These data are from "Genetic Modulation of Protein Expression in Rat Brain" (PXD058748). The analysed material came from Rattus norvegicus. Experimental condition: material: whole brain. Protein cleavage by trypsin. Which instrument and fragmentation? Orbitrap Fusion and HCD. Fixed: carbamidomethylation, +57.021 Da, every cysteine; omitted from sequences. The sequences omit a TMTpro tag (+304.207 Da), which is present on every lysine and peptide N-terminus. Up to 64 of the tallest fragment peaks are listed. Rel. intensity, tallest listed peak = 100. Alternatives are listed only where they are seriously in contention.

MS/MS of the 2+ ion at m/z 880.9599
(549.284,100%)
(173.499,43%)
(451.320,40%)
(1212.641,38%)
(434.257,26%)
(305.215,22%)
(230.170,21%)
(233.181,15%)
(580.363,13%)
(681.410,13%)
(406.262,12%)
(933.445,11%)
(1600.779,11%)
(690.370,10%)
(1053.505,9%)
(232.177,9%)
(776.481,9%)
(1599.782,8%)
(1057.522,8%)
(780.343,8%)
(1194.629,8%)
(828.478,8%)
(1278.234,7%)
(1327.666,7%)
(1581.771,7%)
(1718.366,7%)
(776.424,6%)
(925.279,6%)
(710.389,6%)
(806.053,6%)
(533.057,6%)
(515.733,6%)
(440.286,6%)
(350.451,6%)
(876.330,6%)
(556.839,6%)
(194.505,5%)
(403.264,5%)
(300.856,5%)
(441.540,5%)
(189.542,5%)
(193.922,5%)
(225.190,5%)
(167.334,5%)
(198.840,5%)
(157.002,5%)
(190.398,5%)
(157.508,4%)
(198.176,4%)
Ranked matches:
1. EDPGTEFTEK	98%
Formula: C65[13C]14H123N13[15N]4O27; Precursor error: -4.1 ppm; Cleavages seen: 6 of 9; Protein: Cytochrome P450 (Cyp2s1, D4A820); Species: Rattus norvegicus
Annotation:
(549.284,100%) (b2+)
(173.499,43%) (?)
(451.320,40%) (y1+)
(1212.641,38%) (y8+)
(434.257,26%) (b1+)
(305.215,22%) (intact tag)
(230.170,21%) (?)
(233.181,15%) (?)
(580.363,13%) (y2+)
(681.410,13%) (y3+)
(406.262,12%) (a1+)
(933.445,11%) (b6+)
(1600.779,11%) (?)
(690.370,10%) (?)
(1053.505,9%) (?)
(232.177,9%) (?)
(776.481,9%) (?)
(1599.782,8%) (?)
(1057.522,8%) (?)
(780.343,8%) (?)
(1194.629,8%) (y8-H2O+)
(828.478,8%) (y4+)
(1278.234,7%) (?)
(1327.666,7%) (y9+)
(1581.771,7%) (?)
(1718.366,7%) (?)
(776.424,6%) (?)
(925.279,6%) (?)
(710.389,6%) (?)
(806.053,6%) (?)
(533.057,6%) (?)
(515.733,6%) (?)
(440.286,6%) (?)
(350.451,6%) (?)
(876.330,6%) (?)
(556.839,6%) (?)
(194.505,5%) (?)
(403.264,5%) (?)
(300.856,5%) (?)
(441.540,5%) (?)
(189.542,5%) (?)
(193.922,5%) (?)
(225.190,5%) (?)
(167.334,5%) (?)
(198.840,5%) (?)
(157.002,5%) (?)
(190.398,5%) (?)
(157.508,4%) (?)
(198.176,4%) (?)